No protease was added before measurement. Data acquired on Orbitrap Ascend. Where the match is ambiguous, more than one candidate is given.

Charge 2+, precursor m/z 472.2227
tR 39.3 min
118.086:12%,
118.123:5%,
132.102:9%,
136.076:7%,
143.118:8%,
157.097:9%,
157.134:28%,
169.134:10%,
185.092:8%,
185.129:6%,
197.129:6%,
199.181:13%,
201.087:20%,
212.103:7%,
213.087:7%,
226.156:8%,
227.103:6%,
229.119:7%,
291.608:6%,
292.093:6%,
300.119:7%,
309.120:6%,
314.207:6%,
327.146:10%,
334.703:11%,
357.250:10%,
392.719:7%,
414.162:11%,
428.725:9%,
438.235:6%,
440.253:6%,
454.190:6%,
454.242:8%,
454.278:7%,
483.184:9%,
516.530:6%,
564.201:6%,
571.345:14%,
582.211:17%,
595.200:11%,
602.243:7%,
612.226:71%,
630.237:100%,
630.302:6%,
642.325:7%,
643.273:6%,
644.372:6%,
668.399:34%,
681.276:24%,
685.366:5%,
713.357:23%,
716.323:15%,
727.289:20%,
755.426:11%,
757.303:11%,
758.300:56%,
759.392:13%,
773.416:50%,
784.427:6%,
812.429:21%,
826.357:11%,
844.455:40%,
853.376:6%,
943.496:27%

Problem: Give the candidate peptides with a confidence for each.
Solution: NPDSSEPVV
Confidence: 0.99

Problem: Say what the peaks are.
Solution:
118.09 y1
212.10 b2
300.12 int(PDS)
309.12 b3-H2O
314.21 y3
414.16 b4
483.18 b5-H2O
602.24 a6
612.23 b6-H2O
630.24 b6
727.29 b7
826.36 b8

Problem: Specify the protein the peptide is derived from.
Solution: Aspartyl/asparaginyl beta-hydroxylase (ASPH, Q12797), residues 235 to 243.

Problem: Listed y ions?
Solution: y1 and y3.

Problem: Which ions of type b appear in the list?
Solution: b2, b4, b6, b7 and b8.

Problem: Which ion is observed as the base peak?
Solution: Assignment for m/z 630.237: b6, i.e. the first 6 residues (NPDSSE), charge 1+.